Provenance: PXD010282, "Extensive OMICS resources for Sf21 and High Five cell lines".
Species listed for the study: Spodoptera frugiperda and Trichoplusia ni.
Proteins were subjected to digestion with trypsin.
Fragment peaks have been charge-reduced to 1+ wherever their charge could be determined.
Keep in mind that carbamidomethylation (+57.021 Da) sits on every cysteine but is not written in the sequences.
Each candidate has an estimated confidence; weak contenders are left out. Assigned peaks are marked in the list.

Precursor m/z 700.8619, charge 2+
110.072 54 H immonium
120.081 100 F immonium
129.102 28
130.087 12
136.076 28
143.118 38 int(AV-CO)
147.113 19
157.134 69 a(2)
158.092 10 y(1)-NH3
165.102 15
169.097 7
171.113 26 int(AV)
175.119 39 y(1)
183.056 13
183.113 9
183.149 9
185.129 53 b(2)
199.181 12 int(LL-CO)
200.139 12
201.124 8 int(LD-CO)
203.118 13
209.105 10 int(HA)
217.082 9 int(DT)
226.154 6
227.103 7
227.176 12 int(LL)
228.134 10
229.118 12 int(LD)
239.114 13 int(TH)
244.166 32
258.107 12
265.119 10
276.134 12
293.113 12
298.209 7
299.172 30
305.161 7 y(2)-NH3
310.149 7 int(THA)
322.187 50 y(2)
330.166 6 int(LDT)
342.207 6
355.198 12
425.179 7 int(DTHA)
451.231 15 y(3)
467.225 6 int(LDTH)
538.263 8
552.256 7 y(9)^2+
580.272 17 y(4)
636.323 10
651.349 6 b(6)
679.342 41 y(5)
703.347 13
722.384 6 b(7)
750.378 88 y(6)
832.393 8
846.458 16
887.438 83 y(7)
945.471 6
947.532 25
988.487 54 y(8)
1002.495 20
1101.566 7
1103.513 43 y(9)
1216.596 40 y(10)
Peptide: ALLDTHAVEEFR [0.99]
Mods: none
Error: -0.2 ppm
Bond coverage: 10 of 11
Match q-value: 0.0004
Precursor neutral mass: 1399.709 Da
Residues the ladder does not order: A1-L2